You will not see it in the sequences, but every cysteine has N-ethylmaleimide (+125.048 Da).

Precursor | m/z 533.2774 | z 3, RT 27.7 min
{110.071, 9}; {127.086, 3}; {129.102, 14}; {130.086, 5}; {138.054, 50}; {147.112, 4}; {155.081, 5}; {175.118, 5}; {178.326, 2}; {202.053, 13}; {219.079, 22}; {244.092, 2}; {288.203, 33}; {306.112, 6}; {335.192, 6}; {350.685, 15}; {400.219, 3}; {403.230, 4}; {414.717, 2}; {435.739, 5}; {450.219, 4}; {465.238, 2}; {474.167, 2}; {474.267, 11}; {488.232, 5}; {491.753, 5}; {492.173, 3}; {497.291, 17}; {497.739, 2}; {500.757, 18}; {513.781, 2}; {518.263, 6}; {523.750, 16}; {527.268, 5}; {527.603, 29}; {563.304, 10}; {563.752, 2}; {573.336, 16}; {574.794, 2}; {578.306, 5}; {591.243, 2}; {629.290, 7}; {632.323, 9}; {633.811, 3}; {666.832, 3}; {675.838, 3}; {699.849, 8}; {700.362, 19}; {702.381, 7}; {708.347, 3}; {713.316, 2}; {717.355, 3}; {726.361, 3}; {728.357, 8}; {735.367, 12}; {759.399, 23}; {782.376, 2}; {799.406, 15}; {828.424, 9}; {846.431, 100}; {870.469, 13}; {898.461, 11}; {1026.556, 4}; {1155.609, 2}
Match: KADQEGVAVHLDSTK (near certain)
Mods: none
Chemical formula: C67H112N20O25
Precursor mass error: -0.2 ppm
Matched intensity: 38%
Backbone bonds with an ion: 13 of 14
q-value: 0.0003
Ions assigned: 527.60 [parent-NH3³⁺] | 700.36 [y6] | 350.69 [y6²⁺] | 799.41 [b8] | 129.10 [y1-H2O] | 870.47 [y8] | 735.37 [y14²⁺] | 898.46 [b9] | 563.30 [y5] | 632.32 [b12²⁺] | 110.07 [Imm-H] | 728.36 [b7] | 699.85 [y13²⁺] | 629.29 [b6] | 335.19 [y3] | 518.26 [b10²⁺] | 435.74 [y8²⁺] | 527.27 [parent-H2O³⁺] | 578.31 [y11²⁺] | 130.09 [y1-NH3] | 147.11 [y1] | 1026.56 [y10] | 450.22 [y4] | 726.36 [b14²⁺] | 675.84 [b13²⁺] | 717.36 [b14-H2O²⁺] | 633.81 [y12-NH3²⁺] | 666.83 [b13-H2O²⁺] | 400.22 [y7²⁺] | 1155.61 [y11] | 782.38 [b8-NH3] | 513.78 [y10²⁺]

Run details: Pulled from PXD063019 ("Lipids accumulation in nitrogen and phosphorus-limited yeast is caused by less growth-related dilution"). The study's record names Yarrowia lipolytica and Rhodotorula toruloides. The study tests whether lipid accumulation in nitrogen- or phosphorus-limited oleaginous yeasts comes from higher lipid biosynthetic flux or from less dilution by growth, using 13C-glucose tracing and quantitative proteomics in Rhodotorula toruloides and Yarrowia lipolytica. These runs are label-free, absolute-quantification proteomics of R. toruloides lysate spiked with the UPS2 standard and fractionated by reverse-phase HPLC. The protein sample was treated with trypsin for digestion. Fragmentation by HCD.